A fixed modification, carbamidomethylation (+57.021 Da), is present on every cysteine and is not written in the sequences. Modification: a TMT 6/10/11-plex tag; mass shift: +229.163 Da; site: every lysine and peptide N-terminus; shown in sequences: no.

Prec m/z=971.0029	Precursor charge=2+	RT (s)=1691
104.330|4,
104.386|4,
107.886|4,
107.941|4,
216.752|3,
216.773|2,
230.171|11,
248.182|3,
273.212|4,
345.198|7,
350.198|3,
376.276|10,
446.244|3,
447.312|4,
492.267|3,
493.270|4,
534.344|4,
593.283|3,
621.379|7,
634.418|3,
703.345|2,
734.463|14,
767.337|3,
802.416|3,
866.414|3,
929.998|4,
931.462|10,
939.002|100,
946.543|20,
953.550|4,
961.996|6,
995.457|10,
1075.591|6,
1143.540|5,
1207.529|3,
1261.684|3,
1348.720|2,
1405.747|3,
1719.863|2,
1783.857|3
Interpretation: DTM(+15.99)SSVEPDISSAK
Reliability: 99%
PTMs: oxidation on M3 | Matched intensity: 81% | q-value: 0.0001 | Protein: Microtubule-associated protein 4 (Map4, Q5M7W5) | Residues: 320-333 | Species: Rattus norvegicus | Precursor neutral mass: 1939.991 Da | Residues whose order the peaks leave open: P8-D9
Explained peaks: 230.171 -> whole tag | 345.198 -> b1 | 376.276 -> y1 | 446.244 -> b2 | 447.312 -> y2 | 534.344 -> y3 | 593.283 -> b3 | 621.379 -> y4 | 703.345 -> b5-CH4SO | 734.463 -> y5 | 767.337 -> b5 | 802.416 -> b6-CH4SO | 866.414 -> b6 | 931.462 -> b7-CH4SO | 939.002 -> parent-CH4SO 2+ | 946.543 -> y7 | 961.996 -> parent-H2O 2+ | 995.457 -> b7 | 1075.591 -> y8 | 1143.540 -> b9-CH4SO | 1207.529 -> b9 | 1261.684 -> y10 | 1348.720 -> y11

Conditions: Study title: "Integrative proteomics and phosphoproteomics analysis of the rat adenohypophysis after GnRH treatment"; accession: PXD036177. Derived from Rattus norvegicus. enzyme=trypsin. Fragmentation: HCD; instrument: Q Exactive HF.